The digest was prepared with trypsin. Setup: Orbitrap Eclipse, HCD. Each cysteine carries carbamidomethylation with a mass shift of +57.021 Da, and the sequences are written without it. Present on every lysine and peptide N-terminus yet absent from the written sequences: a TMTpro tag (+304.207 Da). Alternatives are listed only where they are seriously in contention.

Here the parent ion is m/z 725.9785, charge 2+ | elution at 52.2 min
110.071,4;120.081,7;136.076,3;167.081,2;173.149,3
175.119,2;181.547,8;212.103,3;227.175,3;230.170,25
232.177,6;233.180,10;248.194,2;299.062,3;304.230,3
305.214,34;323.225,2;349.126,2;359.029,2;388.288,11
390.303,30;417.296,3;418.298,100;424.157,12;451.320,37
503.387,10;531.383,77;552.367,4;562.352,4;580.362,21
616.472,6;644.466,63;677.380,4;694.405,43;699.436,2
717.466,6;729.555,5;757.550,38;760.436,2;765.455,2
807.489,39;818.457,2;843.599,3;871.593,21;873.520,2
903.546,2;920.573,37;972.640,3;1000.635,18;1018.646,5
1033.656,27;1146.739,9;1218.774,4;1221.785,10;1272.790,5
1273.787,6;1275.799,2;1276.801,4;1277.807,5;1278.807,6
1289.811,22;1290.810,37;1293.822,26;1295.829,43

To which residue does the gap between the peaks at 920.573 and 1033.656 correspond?
Gap 113.083: leucine or isoleucine (L/I), residue mass 113.084.

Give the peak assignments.
mz,ion
451.320,y1 +K
580.362,y2 +E
694.405,y3 +N
807.489,y4 +L
920.573,y5 +L
1033.656,y6 +I
418.298,b1 +L
531.383,b2 +I
644.466,b3 +L
757.550,b4 +L
871.593,b5 +N
1000.635,b6 +E
562.352,y2-H2O
677.380,y3-NH3
903.546,y5-NH3
390.303,a1
503.387,a2
616.472,a3
729.555,a4
843.599,a5
972.640,a6
717.466,parent-NH3++
227.175,internal IL
305.214,whole tag

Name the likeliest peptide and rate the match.
LILLNEK, strong or LILINEK, very weak

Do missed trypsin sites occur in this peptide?
Count: 0.

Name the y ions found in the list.
y1, y2, y3, y4, y5 and y6.

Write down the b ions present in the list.
b1, b2, b3, b4, b5 and b6.

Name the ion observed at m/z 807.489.
m/z 807.489: y4, the last 4 residues (LNEK), charge 1+.